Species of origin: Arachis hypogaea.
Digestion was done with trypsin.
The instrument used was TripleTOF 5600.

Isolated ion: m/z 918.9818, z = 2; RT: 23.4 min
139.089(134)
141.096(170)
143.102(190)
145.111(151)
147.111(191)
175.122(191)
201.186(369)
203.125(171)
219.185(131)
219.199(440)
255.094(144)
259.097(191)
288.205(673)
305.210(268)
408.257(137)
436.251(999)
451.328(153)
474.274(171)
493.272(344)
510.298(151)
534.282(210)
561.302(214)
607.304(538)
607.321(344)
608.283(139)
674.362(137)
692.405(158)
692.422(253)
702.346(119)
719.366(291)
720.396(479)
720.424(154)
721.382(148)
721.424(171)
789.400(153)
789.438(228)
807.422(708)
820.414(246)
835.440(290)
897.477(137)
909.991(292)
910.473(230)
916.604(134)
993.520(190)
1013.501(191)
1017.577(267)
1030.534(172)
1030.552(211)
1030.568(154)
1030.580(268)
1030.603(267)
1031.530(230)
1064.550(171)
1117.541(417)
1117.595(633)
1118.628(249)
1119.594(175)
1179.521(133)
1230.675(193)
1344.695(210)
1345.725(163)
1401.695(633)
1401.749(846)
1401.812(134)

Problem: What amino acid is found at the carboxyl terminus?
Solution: R, that is, arginine.

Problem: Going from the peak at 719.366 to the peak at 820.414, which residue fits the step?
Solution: The step is 101.048; threonine (T) has residue mass 101.048 and matches it.

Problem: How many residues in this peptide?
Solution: It contains 15 residues.

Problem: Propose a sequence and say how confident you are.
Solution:
* [+304.2054]-MGNISPLTGTSGEIR (secure)

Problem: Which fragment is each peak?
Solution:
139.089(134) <unassigned>
141.096(170) <unassigned>
143.102(190) <unassigned>
145.111(151) <unassigned>
147.111(191) <unassigned>
175.122(191) <y1>
201.186(369) <unassigned>
203.125(171) <unassigned>
219.185(131) <unassigned>
219.199(440) <unassigned>
255.094(144) <unassigned>
259.097(191) <unassigned>
288.205(673) <y2>
305.210(268) <unassigned>
408.257(137) <a1>
436.251(999) <b1>
451.328(153) <unassigned>
474.274(171) <y4>
493.272(344) <b2>
510.298(151) <unassigned>
534.282(210) <unassigned>
561.302(214) <y5>
607.304(538) <unassigned>
607.321(344) <b3>
608.283(139) <unassigned>
674.362(137) <unassigned>
692.405(158) <unassigned>
692.422(253) <unassigned>
702.346(119) <y7-NH3>
719.366(291) <y7>
720.396(479) <b4>
720.424(154) <unassigned>
721.382(148) <unassigned>
721.424(171) <unassigned>
789.400(153) <unassigned>
789.438(228) <b5-H2O>
807.422(708) <b5>
820.414(246) <y8>
835.440(290) <unassigned>
897.477(137) <unassigned>
909.991(292) <parent-H2O²⁺>
910.473(230) <parent-NH3²⁺>
916.604(134) <unassigned>
993.520(190) <unassigned>
1013.501(191) <unassigned>
1017.577(267) <b7>
1030.534(172) <unassigned>
1030.552(211) <y10>
1030.568(154) <unassigned>
1030.580(268) <unassigned>
1030.603(267) <unassigned>
1031.530(230) <unassigned>
1064.550(171) <unassigned>
1117.541(417) <unassigned>
1117.595(633) <y11>
1118.628(249) <b8>
1119.594(175) <unassigned>
1179.521(133) <unassigned>
1230.675(193) <y12>
1344.695(210) <y13>
1345.725(163) <b11-H2O>
1401.695(633) <unassigned>
1401.749(846) <y14>
1401.812(134) <unassigned>

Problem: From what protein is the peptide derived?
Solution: Peroxidase (Ahy_A08g039956, A0A445BYE3), residues 302 to 316; number of other genes with the same peptide: 1.

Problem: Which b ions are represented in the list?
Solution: b1, b2, b3, b4, b5, b7 and b8.

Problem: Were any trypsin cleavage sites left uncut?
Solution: The peptide contains none.

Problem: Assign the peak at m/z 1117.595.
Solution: m/z 1117.595 corresponds to y11, i.e. the last 11 residues (SPLTGTSGEIR), charge 1+.